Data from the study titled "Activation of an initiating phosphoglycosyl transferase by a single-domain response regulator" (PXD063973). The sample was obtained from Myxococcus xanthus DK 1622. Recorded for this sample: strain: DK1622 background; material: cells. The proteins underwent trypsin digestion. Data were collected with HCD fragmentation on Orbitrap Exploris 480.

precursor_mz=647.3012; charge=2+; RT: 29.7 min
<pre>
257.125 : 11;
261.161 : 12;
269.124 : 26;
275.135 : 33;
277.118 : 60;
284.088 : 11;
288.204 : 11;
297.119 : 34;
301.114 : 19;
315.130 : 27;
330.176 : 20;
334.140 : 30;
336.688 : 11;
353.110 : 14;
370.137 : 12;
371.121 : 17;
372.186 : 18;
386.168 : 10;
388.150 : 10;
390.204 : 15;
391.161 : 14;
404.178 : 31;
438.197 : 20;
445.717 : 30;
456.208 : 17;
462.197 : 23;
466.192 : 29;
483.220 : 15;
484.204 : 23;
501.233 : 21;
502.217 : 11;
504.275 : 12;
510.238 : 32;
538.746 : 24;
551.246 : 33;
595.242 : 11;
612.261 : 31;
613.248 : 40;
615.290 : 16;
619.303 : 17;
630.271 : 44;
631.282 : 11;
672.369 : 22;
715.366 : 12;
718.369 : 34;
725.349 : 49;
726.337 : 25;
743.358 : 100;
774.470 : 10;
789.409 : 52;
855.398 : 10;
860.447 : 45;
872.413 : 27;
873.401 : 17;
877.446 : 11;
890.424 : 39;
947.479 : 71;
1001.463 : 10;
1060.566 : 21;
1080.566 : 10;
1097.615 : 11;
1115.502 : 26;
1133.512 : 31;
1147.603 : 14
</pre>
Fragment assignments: 275.135 (y4), 404.178 (y5), 551.246 (y6), 301.114 (b3), 388.150 (b4), 501.233 (b5), 630.271 (b6), 743.358 (b7), 890.424 (b8), 1133.512 (b11), 257.125 (y4-H2O), 386.168 (y5-H2O), 284.088 (b3-NH3), 370.137 (b4-H2O), 371.121 (b4-NH3), 483.220 (b5-H2O), 484.204 (b5-NH3), 612.261 (b6-H2O), 613.248 (b6-NH3), 725.349 (b7-H2O), 726.337 (b7-NH3), 872.413 (b8-H2O), 873.401 (b8-NH3), 1001.463 (b9-H2O), 1115.502 (b11-H2O), 715.366 (a7), 261.161 (internal LF), 277.118 (internal FE), 315.130 (internal EGGA), 334.140 (internal FEG), 390.204 (internal ELF), 391.161 (internal FEGG)
Call: QGDSIELFEGGAA (very high)
PTMs: none
Theoretical neutral mass: 1292.5885 Da
Cleavages seen: 8 of 12
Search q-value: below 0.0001
From protein: Large ribosomal subunit protein uL23 (rplW, Q1D773)
Location: 85-97
Species: Myxococcus xanthus
Probably co-isolated: FSLSAAVDESLR, 2+, precursor 647.84. Ions: 288.204 (y2), 504.275 (y4), 619.303 (y5), 718.369 (y6), 789.409 (y7), 860.447 (y8), 947.479 (y9), 1060.566 (y10), 1147.603 (y11)